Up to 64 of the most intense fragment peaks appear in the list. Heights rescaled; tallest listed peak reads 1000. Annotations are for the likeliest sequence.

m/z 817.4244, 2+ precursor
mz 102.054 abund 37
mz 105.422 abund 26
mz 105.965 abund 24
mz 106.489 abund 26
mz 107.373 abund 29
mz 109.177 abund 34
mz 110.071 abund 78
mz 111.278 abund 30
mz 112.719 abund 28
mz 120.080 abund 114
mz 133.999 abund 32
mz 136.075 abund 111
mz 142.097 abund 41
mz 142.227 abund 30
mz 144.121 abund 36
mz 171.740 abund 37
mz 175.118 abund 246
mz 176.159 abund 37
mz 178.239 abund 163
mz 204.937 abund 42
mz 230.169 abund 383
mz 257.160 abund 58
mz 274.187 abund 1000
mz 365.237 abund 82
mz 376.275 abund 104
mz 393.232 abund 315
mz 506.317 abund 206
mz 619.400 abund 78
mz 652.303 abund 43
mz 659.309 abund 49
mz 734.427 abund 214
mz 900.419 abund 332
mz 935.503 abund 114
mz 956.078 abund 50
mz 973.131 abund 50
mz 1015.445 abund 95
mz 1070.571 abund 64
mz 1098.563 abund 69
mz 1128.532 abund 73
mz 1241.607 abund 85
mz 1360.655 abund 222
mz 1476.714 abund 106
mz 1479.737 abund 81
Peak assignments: {"274.187": "y2", "230.169": "whole tag", "900.419": "y8", "393.232": "b1", "175.118": "y1", "1360.655": "b10", "734.427": "b4", "506.317": "b2", "120.080": "imm(F)", "935.503": "b7", "136.075": "imm(Y)", "1015.445": "y9", "1241.607": "y11", "365.237": "a1", "619.400": "b3", "1128.532": "y10", "1098.563": "b8", "1070.571": "a8", "257.160": "y2-NH3"}
Match: [TMT6plex]-YILDGSGYFDVR 0.99
Modifications: a TMT 6/10/11-plex tag on the N-terminus | Matched intensity: 76% | Bonds covered: 8 of 11 | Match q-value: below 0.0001 | Protein match: Acireductone dioxygenase (ADI1, A0ABI7VQ95) | Neutral mass: 1632.834 Da | Residues whose order the peaks leave open: G5-G7, F9-D10

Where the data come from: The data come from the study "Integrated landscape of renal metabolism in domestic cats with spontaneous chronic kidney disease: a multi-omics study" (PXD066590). Sample organism: Felis catus. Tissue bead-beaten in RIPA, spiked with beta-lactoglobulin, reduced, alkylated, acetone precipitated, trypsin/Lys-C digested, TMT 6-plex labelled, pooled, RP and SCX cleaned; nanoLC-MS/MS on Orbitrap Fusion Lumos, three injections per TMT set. Experimental condition: material: kidney cortex. Proteins were proteolysed with trypsin. Mass spectrometer: Orbitrap Fusion Lumos.